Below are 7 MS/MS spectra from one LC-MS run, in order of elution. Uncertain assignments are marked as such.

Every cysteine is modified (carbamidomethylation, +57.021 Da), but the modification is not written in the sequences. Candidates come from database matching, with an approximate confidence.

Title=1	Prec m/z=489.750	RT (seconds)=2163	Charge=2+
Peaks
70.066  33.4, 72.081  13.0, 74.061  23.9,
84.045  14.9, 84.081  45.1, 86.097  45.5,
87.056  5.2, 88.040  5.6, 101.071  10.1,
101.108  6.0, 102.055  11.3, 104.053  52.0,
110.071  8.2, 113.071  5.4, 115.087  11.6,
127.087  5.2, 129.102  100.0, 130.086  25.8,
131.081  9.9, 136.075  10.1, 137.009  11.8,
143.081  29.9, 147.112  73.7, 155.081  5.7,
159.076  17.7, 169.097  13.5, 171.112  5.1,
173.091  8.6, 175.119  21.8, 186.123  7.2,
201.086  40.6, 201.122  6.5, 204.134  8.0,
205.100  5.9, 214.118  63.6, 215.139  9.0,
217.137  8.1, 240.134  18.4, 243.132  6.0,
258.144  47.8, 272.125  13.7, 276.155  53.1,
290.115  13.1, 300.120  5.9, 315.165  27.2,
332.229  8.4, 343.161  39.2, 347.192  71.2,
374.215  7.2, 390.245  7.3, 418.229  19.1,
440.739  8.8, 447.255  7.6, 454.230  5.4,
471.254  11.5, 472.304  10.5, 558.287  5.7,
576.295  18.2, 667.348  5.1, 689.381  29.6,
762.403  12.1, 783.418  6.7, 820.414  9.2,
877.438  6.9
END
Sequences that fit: {"TGMLEDGKK": "very strong, 99%"}
Elemental formula: C40H71N11O15S; Measured neutral mass: 977.485 Da; Termini: one end was not made by the enzyme
Fragment ions:
ion	m/z
a1	74.061
imm. E-H2O	84.045
imm. K-NH3	84.081
imm. L/I	86.097
imm. D	88.040
imm. K	101.108
imm. E	102.055
imm. M	104.053
y1-H2O	129.102
y1-NH3	130.086
a2	131.081
y1	147.112
b2	159.076
b3	290.115
y3	332.229
y4	447.255
y5-H2O	558.287
y5	576.295
y6	689.381
y7	820.414
y8	877.438

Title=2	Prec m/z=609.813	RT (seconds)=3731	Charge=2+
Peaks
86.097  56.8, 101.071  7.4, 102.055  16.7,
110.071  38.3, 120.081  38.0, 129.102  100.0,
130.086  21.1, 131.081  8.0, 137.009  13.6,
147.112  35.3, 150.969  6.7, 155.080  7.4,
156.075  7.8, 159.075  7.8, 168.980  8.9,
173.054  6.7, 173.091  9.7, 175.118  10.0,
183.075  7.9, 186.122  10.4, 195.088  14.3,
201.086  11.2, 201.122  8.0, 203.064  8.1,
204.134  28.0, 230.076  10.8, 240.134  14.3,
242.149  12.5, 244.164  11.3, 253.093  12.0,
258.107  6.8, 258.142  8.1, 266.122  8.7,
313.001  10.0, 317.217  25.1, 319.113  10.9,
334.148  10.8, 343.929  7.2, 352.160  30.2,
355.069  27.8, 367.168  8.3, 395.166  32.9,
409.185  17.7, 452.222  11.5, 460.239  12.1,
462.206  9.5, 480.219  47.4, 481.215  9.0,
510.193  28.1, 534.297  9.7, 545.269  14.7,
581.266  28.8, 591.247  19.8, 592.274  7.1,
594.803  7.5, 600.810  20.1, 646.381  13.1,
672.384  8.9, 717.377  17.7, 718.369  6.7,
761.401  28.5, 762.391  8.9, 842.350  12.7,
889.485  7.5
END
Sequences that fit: {"EAEKN(deam)LTDLGK": "very strong, 99%"}
Elemental formula: C51H87N13O21; Measured neutral mass: 1217.611 Da
Fragment ions:
ion	m/z
imm. L/I	86.097
a1	102.055
y1-H2O	129.102
y1-NH3	130.086
y1	147.112
a2	173.091
b2-H2O	183.075
y2-H2O	186.122
b2	201.086
y2	204.134
y5-H2O^2	258.142
y3	317.217
precursor-H2O^2	600.810
y6	646.381
y7	761.401

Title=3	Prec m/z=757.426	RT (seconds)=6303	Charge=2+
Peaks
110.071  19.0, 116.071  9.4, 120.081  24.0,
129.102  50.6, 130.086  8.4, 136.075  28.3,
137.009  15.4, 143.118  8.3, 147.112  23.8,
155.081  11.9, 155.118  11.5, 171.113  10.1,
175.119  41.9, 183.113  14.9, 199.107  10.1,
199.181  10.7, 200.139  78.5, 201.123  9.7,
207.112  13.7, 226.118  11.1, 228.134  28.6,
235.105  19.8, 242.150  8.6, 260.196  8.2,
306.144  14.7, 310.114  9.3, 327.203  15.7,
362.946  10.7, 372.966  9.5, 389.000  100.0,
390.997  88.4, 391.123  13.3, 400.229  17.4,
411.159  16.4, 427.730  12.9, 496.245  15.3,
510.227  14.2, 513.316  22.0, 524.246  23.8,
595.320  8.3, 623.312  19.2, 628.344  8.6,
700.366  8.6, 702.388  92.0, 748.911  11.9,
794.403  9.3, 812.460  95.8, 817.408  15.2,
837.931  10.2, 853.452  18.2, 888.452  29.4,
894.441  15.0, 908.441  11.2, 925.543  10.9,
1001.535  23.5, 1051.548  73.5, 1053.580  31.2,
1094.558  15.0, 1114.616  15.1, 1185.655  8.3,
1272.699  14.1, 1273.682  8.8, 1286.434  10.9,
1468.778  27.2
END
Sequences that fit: {"GR(me2)SALLADIQQGTR": "strong, 90%"}
Elemental formula: C63H112N22O21; Measured neutral mass: 1512.837 Da
Fragment ions:
ion	m/z
y1	175.119
b4	400.229
b5	513.316
y6	702.388
precursor-NH3^2	748.911
b8	812.460
y7	817.408
y8	888.452
b9	925.543
y9	1001.535
y10	1114.616
y11	1185.655
y12	1272.699

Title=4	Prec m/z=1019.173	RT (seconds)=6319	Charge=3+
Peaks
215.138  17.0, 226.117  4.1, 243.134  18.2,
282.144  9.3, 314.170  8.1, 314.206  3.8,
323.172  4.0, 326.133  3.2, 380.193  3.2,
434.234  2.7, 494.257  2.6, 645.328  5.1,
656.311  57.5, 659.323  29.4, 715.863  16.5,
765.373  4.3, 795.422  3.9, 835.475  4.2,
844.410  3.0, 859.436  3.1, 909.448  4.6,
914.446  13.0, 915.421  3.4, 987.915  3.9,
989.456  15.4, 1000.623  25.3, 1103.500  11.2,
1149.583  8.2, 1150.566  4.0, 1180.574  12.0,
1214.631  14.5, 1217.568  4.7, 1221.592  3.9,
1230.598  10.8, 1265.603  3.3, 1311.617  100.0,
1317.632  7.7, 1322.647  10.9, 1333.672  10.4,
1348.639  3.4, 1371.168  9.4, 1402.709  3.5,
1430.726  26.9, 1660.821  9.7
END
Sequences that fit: {"LEAPPSPSLGSGLGTEHLPPQPTESSSPER as its M+1 isotope": "weak, 60%"}
Measured neutral mass: 3054.497 Da (M+1 peak)
Fragment ions:
ion	m/z
a2	215.138
internal PQ	226.117
b2	243.134
internal PPS	282.144
b3	314.170
internal PPQ	323.172
internal EHL	380.193
y12^2	656.311
y27^3	914.446
y9	989.456
y24-H2O^2	1221.592
y24^2	1230.598
y25-NH3^2	1265.603
y12	1311.617
y26^2	1322.647
y27^2	1371.168

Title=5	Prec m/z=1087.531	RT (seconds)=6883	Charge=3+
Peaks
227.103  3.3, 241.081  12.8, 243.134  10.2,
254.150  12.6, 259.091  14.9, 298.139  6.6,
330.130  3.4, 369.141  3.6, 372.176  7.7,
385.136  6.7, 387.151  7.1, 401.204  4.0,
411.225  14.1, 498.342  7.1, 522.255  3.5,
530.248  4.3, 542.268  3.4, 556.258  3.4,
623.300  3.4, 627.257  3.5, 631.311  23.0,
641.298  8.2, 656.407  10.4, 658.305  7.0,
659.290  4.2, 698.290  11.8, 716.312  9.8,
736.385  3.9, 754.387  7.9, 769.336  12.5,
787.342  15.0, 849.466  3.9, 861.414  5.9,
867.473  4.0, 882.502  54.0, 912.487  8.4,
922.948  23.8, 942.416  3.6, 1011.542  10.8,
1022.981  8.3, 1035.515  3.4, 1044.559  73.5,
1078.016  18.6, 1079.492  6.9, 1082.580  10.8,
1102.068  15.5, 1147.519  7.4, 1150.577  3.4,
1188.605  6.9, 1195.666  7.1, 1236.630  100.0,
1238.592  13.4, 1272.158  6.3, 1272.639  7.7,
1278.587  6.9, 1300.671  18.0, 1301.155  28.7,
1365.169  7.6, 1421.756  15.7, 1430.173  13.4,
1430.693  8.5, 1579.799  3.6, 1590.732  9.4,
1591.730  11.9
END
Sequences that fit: {"ASLEEEGAPGDDPSGRPATPELAEPESAPILR as its M+2 isotope": "strong, 90%"}
Elemental formula: C138H220N38O53; Measured neutral mass: 3259.571 Da (M+2 peak)
Fragment ions:
ion	m/z
internal PE	227.103
internal EE-H2O	241.081
internal LE	243.134
b3-H2O	254.150
internal EE	259.091
internal AEP	298.139
internal LEE	372.176
internal PGDD	385.136
internal EEGA	387.151
b4	401.204
internal PELA	411.225
y4	498.342
b5	530.248
y6	656.407
b6	659.290
b7-H2O	698.290
b7	716.312
b8-H2O	769.336
b8	787.342
y8	882.502
y9	1011.542
y20^2	1044.559
y10	1082.580
y21^2	1102.068
y22-H2O^2	1150.577
y11	1195.666
y24^2	1236.630
y25^2	1272.158
y26^2	1300.671
y27^2	1365.169
y13	1421.756

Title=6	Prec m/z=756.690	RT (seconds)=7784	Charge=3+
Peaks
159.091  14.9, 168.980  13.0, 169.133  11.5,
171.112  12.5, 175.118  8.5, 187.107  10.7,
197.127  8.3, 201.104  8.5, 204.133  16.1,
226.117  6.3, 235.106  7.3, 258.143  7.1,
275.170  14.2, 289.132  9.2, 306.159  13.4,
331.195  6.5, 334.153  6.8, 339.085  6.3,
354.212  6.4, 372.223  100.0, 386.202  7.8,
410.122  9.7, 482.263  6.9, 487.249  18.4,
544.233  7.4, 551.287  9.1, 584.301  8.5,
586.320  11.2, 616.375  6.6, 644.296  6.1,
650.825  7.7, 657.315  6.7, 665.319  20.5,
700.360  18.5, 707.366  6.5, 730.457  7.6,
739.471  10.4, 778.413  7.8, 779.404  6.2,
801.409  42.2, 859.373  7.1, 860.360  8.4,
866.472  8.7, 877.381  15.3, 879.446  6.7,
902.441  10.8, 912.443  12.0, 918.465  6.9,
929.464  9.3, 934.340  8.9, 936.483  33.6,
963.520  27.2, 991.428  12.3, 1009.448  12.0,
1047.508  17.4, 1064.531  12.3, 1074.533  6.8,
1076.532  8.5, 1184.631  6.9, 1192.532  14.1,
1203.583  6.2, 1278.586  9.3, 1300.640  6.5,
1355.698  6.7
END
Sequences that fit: {"WFKN(deam)GNELSDFQTNVDPAGK": "moderate, 80%", "WFKNGN(deam)ELSDFQTNVDPAGK": "very weak, 15%"}
Measured neutral mass: 2267.048 Da
Fragment ions under the best match:
ion	m/z
imm. W	159.091
y2-NH3	187.107
y2	204.133
internal PAG	226.117
y3-NH3	258.143
y3	275.170
a2	306.159
b2	334.153
y4-H2O	354.212
y4	372.223
y5	487.249
y6	586.320
y7	700.360
y8	801.409
b7-H2O	859.373
b7-NH3	860.360
b7	877.381
y9-NH3	912.443
y9	929.464
y10	1076.532
b10	1192.532
y12	1278.586

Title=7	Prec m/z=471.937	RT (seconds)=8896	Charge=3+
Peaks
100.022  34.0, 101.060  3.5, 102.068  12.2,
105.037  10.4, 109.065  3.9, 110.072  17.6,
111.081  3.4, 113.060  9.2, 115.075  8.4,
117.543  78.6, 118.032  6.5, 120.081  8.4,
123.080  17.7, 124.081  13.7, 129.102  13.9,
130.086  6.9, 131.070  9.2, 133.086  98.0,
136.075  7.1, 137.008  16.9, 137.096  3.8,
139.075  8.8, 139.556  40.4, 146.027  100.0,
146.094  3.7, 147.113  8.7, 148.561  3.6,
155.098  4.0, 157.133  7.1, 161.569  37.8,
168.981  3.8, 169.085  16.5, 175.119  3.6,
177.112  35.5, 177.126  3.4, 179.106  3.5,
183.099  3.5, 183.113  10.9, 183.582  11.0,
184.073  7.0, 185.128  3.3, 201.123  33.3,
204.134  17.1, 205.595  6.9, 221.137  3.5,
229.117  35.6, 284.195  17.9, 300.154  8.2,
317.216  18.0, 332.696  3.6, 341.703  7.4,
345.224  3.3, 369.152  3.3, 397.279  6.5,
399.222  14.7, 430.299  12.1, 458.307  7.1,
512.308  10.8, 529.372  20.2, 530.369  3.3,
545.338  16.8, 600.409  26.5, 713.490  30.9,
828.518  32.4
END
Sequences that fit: {"LLGLNELDDLLGK as its M+1 isotope": "moderate, 70%", "LLGLN(deam)ELDDLLGK": "very weak, 20%"}
Measured neutral mass: 1412.789 Da (M+1 peak)
Fragment ions under the best match:
ion	m/z
y1-H2O	129.102
y1-NH3	130.086
y1	147.113
y2	204.134
b3	284.195
y3	317.216
b4	397.279
y4	430.299
y5	545.338

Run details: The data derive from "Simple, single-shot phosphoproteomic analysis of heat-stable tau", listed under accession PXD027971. Organisms in this study: Macaca mulatta and Rattus norvegicus. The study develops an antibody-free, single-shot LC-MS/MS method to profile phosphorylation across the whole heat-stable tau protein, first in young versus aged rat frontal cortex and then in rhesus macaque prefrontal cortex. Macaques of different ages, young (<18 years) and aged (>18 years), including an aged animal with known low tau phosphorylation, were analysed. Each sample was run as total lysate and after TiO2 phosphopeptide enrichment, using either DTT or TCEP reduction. Recorded for this sample: material: dorsolateral prefrontal cortex; time: 19.5 years of age; age group: aged, low tau phosphorylation; extract: heat-stable fraction, total lysate (unenriched). The digest was prepared with trypsin. Data were collected on Q Exactive.